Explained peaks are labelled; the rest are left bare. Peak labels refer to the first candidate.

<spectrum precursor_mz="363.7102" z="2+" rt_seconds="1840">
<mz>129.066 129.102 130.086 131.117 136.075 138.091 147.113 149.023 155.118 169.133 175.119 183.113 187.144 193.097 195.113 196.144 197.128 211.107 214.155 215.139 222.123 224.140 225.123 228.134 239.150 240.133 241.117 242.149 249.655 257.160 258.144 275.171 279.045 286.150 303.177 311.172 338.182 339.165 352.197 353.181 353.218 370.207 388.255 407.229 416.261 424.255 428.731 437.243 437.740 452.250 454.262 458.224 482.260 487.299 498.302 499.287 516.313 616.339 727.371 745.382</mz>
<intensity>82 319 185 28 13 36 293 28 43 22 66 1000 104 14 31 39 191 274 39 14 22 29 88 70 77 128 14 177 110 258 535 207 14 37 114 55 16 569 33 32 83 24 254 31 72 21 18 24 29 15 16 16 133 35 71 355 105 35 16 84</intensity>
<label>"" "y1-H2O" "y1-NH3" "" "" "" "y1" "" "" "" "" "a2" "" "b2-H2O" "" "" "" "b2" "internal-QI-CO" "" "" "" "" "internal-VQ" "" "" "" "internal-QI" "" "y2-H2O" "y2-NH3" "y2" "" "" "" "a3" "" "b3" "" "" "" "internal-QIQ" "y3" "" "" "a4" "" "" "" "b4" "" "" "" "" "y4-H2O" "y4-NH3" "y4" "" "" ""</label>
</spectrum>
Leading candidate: [Gln->pyro-Glu]-QVQIQK
Assignment confidence: 0.70
Lower-ranked matches: [Gln->pyro-Glu]-QVQLQK 0.25
Neutral mass: 725.406 Da

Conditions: The sample comes from Homo sapiens. The digesting enzyme was trypsin. Tandem mass spectra were obtained by HCD.